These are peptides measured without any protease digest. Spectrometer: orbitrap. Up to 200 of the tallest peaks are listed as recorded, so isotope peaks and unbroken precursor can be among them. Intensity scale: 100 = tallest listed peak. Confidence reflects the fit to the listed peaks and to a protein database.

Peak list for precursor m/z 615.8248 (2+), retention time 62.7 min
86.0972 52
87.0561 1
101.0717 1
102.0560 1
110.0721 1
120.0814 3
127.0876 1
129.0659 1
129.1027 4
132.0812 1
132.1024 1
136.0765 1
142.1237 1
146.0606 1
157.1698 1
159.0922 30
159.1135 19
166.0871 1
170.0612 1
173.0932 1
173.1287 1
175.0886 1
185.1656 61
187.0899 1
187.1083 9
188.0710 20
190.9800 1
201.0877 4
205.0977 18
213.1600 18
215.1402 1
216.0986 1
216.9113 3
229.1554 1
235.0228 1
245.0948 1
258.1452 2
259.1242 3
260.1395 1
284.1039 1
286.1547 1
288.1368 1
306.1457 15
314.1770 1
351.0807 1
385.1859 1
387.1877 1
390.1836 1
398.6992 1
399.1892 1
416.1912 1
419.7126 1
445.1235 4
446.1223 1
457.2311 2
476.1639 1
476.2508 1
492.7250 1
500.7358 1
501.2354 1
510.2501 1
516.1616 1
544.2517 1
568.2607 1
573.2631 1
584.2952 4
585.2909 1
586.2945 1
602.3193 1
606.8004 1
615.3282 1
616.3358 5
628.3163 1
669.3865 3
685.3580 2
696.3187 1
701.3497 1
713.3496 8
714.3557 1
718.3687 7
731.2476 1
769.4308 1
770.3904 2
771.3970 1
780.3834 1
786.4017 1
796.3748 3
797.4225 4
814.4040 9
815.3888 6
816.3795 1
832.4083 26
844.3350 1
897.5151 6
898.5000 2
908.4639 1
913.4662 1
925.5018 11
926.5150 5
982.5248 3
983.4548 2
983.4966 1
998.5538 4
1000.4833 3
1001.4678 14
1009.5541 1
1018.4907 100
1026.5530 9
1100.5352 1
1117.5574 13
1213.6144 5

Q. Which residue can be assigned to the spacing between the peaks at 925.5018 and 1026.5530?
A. Observed 101.0512, residue mass 101.0477, matched to threonine (T).

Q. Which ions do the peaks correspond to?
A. y1 (205.0977); y2 (306.1457); y5 (718.3687); y6 (832.4083); y7 (1018.4907); y8 (1117.5574); b2 (213.1600); b5 (669.3865); b7 (925.5018); b8 (1026.5530); y2-18 (288.1368); y3-18 (416.1912); y4-18 (544.2517); y6-18 (814.4040); y6-17 (815.3888); y7-18 (1000.4833); y7-17 (1001.4678); y7-17^2+ (501.2354); y8-17 (1100.5352); a2 (185.1656); a8 (998.5538); int. VW (286.1547); int. WNR (457.2311); int. WNRQ (585.2909); Imm-L/I (86.0972); Imm-N (87.0561); Imm-Q (101.0717); Imm-W (159.0922)

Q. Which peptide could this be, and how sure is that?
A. IVWNRQQTW - firm, 99%